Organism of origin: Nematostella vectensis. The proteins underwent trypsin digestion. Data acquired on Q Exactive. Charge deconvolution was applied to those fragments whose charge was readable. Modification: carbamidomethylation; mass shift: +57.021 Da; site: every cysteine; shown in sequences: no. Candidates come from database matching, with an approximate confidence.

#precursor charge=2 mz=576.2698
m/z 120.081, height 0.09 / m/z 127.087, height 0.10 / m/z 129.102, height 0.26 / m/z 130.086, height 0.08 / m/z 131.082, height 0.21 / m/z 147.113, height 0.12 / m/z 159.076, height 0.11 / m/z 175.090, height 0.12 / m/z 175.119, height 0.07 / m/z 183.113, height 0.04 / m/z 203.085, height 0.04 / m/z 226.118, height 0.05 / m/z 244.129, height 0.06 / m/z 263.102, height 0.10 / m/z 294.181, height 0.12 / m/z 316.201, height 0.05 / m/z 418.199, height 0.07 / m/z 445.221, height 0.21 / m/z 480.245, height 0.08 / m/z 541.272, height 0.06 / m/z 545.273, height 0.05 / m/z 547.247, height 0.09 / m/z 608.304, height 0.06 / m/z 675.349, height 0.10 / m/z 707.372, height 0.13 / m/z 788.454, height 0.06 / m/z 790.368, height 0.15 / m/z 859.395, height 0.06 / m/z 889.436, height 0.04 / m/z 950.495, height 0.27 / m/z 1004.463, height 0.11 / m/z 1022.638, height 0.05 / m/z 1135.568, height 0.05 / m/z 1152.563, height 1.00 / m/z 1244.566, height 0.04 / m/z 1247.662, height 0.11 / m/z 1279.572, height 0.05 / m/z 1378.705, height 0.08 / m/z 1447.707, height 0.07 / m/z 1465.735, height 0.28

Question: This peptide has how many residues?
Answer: It contains 10 residues.

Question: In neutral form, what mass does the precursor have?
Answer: Subtract 1.00728 from the m/z and multiply the result by 2: 1150.525 Da.

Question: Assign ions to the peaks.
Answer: 175.12 y1 | 418.20 y4 | 547.25 y5 | 790.37 y7 | 889.44 y8 | 445.22 y8++ | 1004.46 y9 | 263.10 b2 | 120.08 imm(F)

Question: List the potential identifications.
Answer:
1. FDVDKEAGDR	confident

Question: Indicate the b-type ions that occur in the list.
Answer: b2.

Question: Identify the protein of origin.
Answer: Glycogen [starch] synthase (NEMVEDRAFT_v1g164483, A7RZD4), residues 217 to 226.